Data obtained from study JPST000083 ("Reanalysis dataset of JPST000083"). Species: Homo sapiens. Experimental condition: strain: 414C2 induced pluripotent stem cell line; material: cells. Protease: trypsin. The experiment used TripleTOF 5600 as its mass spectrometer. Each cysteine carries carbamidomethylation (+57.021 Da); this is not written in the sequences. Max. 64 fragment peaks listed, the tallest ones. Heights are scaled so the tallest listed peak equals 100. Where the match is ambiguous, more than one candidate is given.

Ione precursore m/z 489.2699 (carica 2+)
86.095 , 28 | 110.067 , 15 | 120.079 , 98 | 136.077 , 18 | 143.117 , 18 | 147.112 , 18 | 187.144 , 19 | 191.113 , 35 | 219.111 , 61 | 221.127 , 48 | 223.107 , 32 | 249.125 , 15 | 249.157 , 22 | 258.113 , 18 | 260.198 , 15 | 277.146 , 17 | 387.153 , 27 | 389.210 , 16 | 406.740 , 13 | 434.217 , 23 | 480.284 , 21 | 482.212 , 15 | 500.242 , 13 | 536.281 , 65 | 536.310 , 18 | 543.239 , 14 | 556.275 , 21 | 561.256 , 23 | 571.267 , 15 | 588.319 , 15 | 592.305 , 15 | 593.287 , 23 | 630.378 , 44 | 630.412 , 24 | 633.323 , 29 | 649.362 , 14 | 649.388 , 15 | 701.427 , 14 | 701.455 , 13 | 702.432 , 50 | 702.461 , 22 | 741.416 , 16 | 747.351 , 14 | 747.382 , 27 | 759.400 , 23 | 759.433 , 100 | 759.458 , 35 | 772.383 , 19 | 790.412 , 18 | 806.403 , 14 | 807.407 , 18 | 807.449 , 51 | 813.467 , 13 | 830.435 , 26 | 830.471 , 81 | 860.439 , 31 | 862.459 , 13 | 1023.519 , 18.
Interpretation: FAEEQLLK, 98%
Formula: C45H72N10O14; Mass error: +2.4 ppm; Matched intensity: 31%; Cleavages seen: 5 of 7; From protein: G patch domain-containing protein 4 (GPATCH4, Q5T3I0); Protein positions: 14-21; Taxon: Homo sapiens; Order not fixed by the main ion series: E4-L6
Peak annotations: 147.112: y1, 260.198: y2, 630.378: y5, 759.433: y6, 830.471: y7, 219.111: b2, 741.416: y6-H2O, 387.153: internal-EEQ, 86.095: imm L/I, 120.079: imm F